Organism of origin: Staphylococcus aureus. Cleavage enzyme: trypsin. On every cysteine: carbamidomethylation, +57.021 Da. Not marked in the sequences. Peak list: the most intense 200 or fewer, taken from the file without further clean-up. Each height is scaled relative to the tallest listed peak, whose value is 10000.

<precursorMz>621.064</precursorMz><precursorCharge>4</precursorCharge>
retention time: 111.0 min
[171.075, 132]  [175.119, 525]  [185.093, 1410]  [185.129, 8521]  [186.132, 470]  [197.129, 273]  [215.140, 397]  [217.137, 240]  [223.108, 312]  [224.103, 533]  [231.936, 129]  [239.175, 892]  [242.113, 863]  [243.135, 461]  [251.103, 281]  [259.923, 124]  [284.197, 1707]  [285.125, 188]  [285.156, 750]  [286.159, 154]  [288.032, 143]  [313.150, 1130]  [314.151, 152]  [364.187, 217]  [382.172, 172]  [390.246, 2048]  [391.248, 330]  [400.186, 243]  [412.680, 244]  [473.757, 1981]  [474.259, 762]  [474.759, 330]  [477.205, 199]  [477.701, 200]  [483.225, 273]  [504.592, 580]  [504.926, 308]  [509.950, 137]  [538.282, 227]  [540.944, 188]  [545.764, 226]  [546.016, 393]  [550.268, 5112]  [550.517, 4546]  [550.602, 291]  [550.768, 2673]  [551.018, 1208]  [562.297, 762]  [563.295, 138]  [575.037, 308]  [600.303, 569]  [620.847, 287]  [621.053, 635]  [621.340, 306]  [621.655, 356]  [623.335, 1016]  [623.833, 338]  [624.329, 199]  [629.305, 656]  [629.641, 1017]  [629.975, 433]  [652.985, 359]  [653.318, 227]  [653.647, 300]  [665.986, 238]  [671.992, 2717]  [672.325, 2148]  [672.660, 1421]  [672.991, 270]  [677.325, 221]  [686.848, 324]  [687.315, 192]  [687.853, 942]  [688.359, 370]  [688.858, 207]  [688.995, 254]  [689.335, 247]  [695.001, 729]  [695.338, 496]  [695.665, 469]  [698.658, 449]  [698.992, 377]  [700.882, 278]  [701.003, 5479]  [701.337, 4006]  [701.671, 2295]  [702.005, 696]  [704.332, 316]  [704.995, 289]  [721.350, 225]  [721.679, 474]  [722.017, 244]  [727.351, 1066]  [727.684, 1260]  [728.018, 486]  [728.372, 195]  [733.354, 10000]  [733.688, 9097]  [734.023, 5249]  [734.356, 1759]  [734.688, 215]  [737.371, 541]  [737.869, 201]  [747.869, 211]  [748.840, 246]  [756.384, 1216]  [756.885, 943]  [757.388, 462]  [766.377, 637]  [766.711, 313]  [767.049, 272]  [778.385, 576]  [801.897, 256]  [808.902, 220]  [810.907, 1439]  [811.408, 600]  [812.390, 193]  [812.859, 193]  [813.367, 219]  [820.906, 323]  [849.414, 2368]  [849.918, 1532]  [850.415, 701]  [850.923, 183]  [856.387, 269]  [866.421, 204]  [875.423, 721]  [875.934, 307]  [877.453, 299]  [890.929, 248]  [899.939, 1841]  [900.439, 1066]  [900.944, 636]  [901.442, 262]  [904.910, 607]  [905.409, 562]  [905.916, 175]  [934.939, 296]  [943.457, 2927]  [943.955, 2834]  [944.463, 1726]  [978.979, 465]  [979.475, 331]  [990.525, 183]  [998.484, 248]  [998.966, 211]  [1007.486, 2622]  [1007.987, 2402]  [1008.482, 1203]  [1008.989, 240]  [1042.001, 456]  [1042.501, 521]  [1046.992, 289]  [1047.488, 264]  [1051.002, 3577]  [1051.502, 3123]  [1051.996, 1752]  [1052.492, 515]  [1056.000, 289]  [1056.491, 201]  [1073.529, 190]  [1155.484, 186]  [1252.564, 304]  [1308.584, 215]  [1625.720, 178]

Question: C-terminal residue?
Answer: Residue: arginine (R).

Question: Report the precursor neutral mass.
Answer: 2480.227 Da; that is (m/z − 1.00728) times 4.

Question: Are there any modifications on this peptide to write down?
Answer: None to report.

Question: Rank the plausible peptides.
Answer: ALVPSGASTGEHEAVELRDGDKSR - 99%

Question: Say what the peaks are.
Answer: y1 (175.12), int PS (185.09), b2 (185.13), b2 M+1 (186.13), int VP (197.13), int EL-CO (215.14), int PSG-H2O (224.10), int PSG (242.11), int EL (243.14), b3 (284.20), int PSGA (313.15), int PSGA M+1 (314.15), y3 (390.25), y3 M+1 (391.25), int PSGAS (400.19), y8^2 (473.76), y8^2 M+1 (474.26), y8^2 M+2 (474.76), y13^3 (504.59), y13^3 M+1 (504.93), y9^2 (538.28), y21^4 (550.27), y21^4 M+1 (550.52), y21^4 M+2 (550.77), y21^4 M+3 (551.02), y5 (562.30), y22^4 (575.04), y11^2 (623.34), y11^2 M+1 (623.83), y11^2 M+2 (624.33), y17^3 (629.31), y17^3 M+1 (629.64), y17^3 M+2 (629.98), y18^3 (652.99), y18^3 M+1 (653.32), y18^3 M+2 (653.65), y19^3 (671.99), y19^3 M+1 (672.33), y19^3 M+2 (672.66), y19^3 M+3 (672.99), y6 (677.33), y12^2 (687.85), y12^2 M+1 (688.36), y12^2 M+2 (688.86), y20^3 (701.00), y20^3 M+1 (701.34), y20^3 M+2 (701.67), y20^3 M+3 (702.01), y21^3 (733.35), y21^3 M+1 (733.69), y21^3 M+2 (734.02), y21^3 M+3 (734.36), y13-NH3^2 (747.87), y13^2 (756.38), y13^2 M+1 (756.89), y13^2 M+2 (757.39), y22^3 (766.38), y22^3 M+1 (766.71), y22^3 M+2 (767.05), y14-NH3^2 (812.39), y14^2 (820.91), y15^2 (849.41), y15^2 M+1 (849.92), y15^2 M+2 (850.42), y15^2 M+3 (850.92), y16-H2O^2 (890.93), y16^2 (899.94), y16^2 M+1 (900.44), y16^2 M+2 (900.94), y16^2 M+3 (901.44), y17-NH3^2 (934.94), y17^2 (943.46), y17^2 M+1 (943.96), y17^2 M+2 (944.46), y18^2 (978.98), y18^2 M+1 (979.48), y19-H2O^2 (998.48), y19-NH3^2 (998.97), y19^2 (1007.49), y19^2 M+1 (1007.99), y19^2 M+2 (1008.48), y19^2 M+3 (1008.99), y20-H2O^2 (1042.00), y20-H2O^2 M+1 (1042.50), y20^2 (1051.00), y20^2 M+1 (1051.50), y20^2 M+2 (1052.00), y20^2 M+3 (1052.49)